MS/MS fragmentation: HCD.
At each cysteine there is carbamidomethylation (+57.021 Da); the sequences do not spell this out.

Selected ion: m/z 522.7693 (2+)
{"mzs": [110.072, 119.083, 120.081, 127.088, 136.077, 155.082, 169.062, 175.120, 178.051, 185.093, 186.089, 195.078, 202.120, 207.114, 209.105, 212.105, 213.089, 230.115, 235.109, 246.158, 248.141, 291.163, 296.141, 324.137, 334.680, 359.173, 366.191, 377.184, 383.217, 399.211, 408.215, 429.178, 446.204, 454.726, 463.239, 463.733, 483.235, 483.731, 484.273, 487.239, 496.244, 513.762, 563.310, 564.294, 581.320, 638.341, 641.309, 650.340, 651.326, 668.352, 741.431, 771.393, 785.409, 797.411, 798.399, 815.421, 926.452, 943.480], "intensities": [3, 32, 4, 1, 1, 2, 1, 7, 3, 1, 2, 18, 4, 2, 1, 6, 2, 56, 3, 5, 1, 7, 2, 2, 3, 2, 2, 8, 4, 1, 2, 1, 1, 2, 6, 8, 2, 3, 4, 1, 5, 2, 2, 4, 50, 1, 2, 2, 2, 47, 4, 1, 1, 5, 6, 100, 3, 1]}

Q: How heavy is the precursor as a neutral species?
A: Take the m/z, subtract 1.00728, multiply what remains by 2, and you get 1043.524 Da.

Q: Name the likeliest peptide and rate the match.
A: TQFSPTHAR (0.99)

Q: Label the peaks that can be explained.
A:
* 110.072 = Imm-H
* 120.081 = Imm-F
* 175.120 = y1
* 185.093 = int. SP
* 202.120 = a2
* 207.114 = int. FS-CO
* 209.105 = int. HA
* 212.105 = b2-H2O
* 213.089 = b2-NH3
* 230.115 = b2
* 235.109 = int. FS
* 246.158 = y2
* 291.163 = y5 2+
* 334.680 = y6 2+
* 359.173 = b3-H2O
* 366.191 = y3-NH3
* 377.184 = b3
* 383.217 = y3
* 399.211 = y7-H2O 2+
* 408.215 = y7 2+
* 446.204 = b4-H2O
* 463.239 = y8-H2O 2+
* 463.733 = y8-NH3 2+
* 513.762 = p-H2O 2+
* 563.310 = y5-H2O
* 564.294 = y5-NH3
* 581.320 = y5
* 650.340 = y6-H2O
* 651.326 = y6-NH3
* 668.352 = y6
* 797.411 = y7-H2O
* 798.399 = y7-NH3
* 815.421 = y7
* 926.452 = y8-NH3
* 943.480 = y8